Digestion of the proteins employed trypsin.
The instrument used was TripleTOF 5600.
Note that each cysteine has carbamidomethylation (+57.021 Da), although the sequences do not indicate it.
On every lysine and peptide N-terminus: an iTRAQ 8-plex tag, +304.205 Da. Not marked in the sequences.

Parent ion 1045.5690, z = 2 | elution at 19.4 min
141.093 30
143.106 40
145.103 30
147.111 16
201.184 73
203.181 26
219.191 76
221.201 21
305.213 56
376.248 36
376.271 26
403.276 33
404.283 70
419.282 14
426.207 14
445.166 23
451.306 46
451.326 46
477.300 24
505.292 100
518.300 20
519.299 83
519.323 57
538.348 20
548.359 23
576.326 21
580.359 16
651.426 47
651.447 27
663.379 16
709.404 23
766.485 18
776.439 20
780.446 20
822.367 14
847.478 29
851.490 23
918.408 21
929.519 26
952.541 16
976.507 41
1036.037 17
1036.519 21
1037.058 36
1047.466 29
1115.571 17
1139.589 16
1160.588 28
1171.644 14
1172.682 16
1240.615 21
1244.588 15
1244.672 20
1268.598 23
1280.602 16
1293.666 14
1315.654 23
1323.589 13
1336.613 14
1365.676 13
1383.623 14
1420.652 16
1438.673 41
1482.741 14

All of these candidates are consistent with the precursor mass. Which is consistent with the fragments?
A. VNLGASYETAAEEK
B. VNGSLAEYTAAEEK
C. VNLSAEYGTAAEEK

VNGSLAEYTAAEEK, candidate B.

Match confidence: very high, 99%
Fragment assignments:
b1 404.283
whole tag 305.213
y1 451.326
prec-17(2+) 1037.058
y5 851.490
y3 709.404
y9 1315.654
y4 780.446
y7 1115.571
y2 580.359
y6 952.541
b10-17 1293.666